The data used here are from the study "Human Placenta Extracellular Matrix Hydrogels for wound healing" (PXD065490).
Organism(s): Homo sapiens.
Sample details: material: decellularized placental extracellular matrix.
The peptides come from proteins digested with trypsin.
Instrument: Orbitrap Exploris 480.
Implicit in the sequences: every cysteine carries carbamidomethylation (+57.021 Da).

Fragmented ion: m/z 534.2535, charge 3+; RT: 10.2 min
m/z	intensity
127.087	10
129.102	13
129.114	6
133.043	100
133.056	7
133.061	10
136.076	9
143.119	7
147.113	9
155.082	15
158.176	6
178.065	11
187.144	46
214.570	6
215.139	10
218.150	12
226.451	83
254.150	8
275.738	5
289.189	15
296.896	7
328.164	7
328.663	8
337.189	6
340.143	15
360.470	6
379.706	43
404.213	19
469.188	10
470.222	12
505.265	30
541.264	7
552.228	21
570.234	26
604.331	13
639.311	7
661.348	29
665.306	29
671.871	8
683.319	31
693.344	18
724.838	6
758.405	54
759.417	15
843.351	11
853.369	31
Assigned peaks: 147.113 is y1, 218.150 is y2, 289.189 is y3, 404.213 is y4, 505.265 is y5, 604.331 is y6, 661.348 is y7, 758.405 is y8, 379.706 is y8^2, 340.143 is b3, 469.188 is b4, 570.234 is b5, 683.319 is b6, 843.351 is b7, 129.102 is y1-H2O, 552.228 is b5-H2O, 665.306 is b6-H2O, 127.087 is internal PG-CO, 155.082 is internal PG, 187.144 is internal TL-CO, 215.139 is internal TL, 254.150 is internal PGV, 470.222 is internal PGVTD, 541.264 is internal PGVTDA, 133.043 is imm C(cam)
Proposed sequence: AMHETLCPGVTDAAK
P(correct): 99%
PTMs: only the fixed ones
Elemental formula: C66H109N19O23S2
Theoretical neutral mass: 1599.7385 Da
Error: +0.1 ppm
Bonds covered: 12 of 14
Termini: one end was not made by the enzyme